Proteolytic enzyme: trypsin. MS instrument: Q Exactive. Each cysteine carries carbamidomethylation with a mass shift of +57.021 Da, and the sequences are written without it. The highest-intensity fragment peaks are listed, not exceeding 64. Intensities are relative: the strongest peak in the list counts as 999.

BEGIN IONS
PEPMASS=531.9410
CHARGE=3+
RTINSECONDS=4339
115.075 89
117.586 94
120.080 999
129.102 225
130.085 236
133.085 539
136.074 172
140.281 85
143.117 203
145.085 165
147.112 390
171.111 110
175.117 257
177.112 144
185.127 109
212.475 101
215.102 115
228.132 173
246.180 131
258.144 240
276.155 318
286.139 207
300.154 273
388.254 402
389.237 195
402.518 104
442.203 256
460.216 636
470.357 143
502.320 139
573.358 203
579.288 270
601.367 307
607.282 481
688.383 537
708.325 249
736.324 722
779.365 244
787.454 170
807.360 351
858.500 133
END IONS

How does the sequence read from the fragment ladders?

Charge 3+ and m/z 531.9410 put the neutral mass of the precursor at 1592.801 Da.

y ladder, starting at 19.018 for water plus a proton, read from the C-terminus:
y1 147.112: +128.094 = K
y2 276.155: +129.043 = E
y3 389.237: +113.082 = L/I
y4 502.320: +113.083 = L/I
y5 573.358: +71.038 = A
y6 688.383: +115.025 = D
y7 787.454: +99.071 = V
y8 858.500: +71.046 = A
Gap between the last y ion and the whole peptide (MH+): 735.31 = an unread stretch

b ions in order from the N-terminus, measured from a proton (1.007):
b ion 460.216: +459.209 = an unread stretch
b ion 607.282: +147.066 = F
b ion 736.324: +129.042 = E
b ion 807.360: +71.036 = A

Partial sequence: {459.209}FEAVDALLEK. Mass does not tell L from I, so L stands for either.

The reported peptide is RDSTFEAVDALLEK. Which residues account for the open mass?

Gap 459.209 -> RDST (459.208)
Its calculated mass is 1592.805 Da, and the precursor gives 1592.801.

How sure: 0.99
Peak assignments: 120.080 F immonium, 736.324 b6, 460.216 b4, 688.383 y6, 607.282 b5, 147.112 y1, 807.360 b7, 276.155 y2, 300.154 int EAV, 579.288 a5, 442.203 b4-H2O, 708.325 a6, 779.365 a7, 258.144 y2-H2O, 130.085 y1-NH3, 129.102 y1-H2O, 286.139 int AVD, 573.358 y5, 143.117 int AV-CO, 389.237 y3, 787.454 y7, 502.320 y4, 858.500 y8, 215.102 int VD, 171.111 int AV, 185.127 int AL